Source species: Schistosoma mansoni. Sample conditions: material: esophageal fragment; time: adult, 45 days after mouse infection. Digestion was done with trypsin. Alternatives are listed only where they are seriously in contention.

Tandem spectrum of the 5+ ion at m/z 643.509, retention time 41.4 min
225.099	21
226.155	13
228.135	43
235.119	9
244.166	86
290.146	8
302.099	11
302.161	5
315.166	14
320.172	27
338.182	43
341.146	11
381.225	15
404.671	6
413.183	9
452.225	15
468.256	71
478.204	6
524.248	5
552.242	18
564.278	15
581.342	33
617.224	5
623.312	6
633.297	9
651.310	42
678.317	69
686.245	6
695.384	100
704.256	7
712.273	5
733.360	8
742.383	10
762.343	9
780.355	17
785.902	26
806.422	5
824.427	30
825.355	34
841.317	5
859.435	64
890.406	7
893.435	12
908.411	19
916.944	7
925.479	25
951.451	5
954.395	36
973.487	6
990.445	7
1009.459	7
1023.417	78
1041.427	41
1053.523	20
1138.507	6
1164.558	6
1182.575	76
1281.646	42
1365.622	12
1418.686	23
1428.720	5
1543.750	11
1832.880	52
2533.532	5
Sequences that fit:
1. ISHPENM[Oxidation]ESINLGDEIHVEQTENISHPK (firm)
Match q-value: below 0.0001; Observed mass: 3212.509 Da
Fragment assignments: {"695.384": "y6", "244.166": "y2", "1023.417": "b9-H2O", "1182.575": "y10", "468.256": "y4", "678.317": "b6", "1832.880": "y16", "338.182": "b3", "228.135": "internal IN", "1281.646": "y11", "1041.427": "b9", "954.395": "b8", "825.355": "b7", "581.342": "y5", "824.427": "y7", "320.172": "b3-H2O", "925.479": "y8", "225.099": "internal SH", "1053.523": "y9", "452.225": "internal NISH", "381.225": "y3", "564.278": "b5", "315.166": "internal SIN", "226.155": "y2-H2O", "302.099": "internal GDE", "341.146": "internal PEN", "413.183": "b7²⁺", "235.119": "internal HP", "916.944": "y16²⁺", "704.256": "internal PENM[Oxidation]ES", "890.406": "b8-CH4SO", "1164.558": "y10-H2O", "973.487": "y17²⁺", "404.671": "b7-NH3²⁺", "478.204": "internal HPEN", "806.422": "y7-H2O", "617.224": "internal PENM[Oxidation]E"}